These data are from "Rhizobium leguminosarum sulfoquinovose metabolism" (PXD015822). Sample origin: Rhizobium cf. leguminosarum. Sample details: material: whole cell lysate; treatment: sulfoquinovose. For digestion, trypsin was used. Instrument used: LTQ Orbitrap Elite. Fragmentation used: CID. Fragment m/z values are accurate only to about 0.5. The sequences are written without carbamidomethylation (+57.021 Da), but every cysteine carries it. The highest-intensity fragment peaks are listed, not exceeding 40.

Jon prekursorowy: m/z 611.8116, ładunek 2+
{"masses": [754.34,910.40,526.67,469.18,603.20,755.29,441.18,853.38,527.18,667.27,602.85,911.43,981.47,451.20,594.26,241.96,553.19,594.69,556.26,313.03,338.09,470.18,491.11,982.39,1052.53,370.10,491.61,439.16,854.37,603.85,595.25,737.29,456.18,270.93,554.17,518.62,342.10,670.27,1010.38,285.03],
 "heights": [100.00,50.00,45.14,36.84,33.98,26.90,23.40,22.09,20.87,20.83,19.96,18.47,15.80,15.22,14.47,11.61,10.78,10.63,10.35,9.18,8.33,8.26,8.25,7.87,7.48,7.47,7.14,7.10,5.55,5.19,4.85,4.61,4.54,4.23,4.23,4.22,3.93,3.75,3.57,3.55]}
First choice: GIAAGVSNNTYR - 99%
Modified residues: none
Molecular formula: C51H83N17O18
Theoretical neutral mass: 1221.6102 Da
Matched intensity: 81%
Backbone bonds with an ion: 9 of 11
Neutral mass: 1221.609 Da
Residues the ladder does not order: G1-I2, Y11-R12
What each peak is:
338.09  y2
439.16  y3
553.19  y4
667.27  y5
754.34  y6
853.38  y7
910.40  y8
456.18  y8^2
981.47  y9
491.11  y9^2
1052.53  y10
526.67  y10^2
241.96  b3
313.03  b4
370.10  b5
469.18  b6
556.26  b7
670.27  b8
737.29  y6-17
451.20  b6-18
285.03  a4
342.10  a5
603.20  precursor-18^2
470.18  b6+i
554.17  y4+i
755.29  y6+i
854.37  y7+i
911.43  y8+i
982.39  y9+i